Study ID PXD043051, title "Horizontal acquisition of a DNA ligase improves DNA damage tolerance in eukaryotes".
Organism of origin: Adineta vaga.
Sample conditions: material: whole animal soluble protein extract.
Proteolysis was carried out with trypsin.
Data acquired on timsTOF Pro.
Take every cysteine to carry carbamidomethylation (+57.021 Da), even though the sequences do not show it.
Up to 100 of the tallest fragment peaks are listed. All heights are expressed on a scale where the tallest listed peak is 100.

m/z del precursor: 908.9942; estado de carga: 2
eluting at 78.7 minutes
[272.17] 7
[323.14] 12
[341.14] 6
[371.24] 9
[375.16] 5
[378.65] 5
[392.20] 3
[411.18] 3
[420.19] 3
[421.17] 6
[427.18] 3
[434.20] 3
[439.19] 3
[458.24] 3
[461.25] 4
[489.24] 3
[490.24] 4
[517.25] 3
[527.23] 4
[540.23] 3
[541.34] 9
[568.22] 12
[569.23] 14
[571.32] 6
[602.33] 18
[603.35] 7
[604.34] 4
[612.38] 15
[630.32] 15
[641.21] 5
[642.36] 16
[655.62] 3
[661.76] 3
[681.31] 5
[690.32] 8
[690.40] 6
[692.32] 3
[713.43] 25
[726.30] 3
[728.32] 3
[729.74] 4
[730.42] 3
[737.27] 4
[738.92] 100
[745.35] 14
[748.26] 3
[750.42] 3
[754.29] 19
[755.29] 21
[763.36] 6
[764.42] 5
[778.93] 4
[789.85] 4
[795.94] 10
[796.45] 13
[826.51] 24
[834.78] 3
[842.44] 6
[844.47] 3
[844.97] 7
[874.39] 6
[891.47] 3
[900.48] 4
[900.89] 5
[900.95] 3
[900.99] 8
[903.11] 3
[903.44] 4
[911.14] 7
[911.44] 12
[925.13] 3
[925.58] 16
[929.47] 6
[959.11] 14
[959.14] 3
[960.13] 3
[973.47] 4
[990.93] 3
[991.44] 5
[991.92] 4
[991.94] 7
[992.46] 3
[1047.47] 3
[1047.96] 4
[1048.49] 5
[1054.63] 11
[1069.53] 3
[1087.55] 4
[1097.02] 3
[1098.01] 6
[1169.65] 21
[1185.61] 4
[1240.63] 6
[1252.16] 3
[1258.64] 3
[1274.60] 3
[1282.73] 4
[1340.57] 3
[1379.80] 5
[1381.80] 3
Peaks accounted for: 272.17 [y2+ +PR] | 371.24 [y3+ +V] | 541.34 [y5+ +GI] | 612.38 [y6+ +A] | 713.43 [y7+ +T] | 826.51 [y8+ +I] | 925.58 [y9+ +V] | 1054.63 [y10+ +E] | 1169.65 [y11+ +D] | 1282.73 [y12+ +I] | 1379.80 [y13+ +P] | 690.40 [y13++] | 738.92 [y14++ +P] | 795.94 [y15++ +N] | 844.47 [y16++ +P] | 341.14 [b3+ +EPN] | 763.36 [b7+] | 730.42 [y14-NH3++] | 323.14 [b3-H2O+] | 420.19 [b4-H2O+] | 421.17 [b4-NH3+] | 517.25 [b5-H2O+] | 630.32 [b6-H2O+] | 745.35 [b7-H2O+] | 874.39 [b8-H2O+] | 973.47 [b9-H2O+] | 1258.64 [b12-H2O+] | 900.48 [precursor-NH3++] | 796.45 [y15++ 13C] | 900.99 [precursor-NH3++ 13C]
Peptide call: EPNPPIDEVITAGIVPR (prob. 99%)
Modifications: none
Monoisotopic mass: 1815.9731 Da
Bond coverage: 14 of 16
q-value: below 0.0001
Measured neutral mass: 1815.974 Da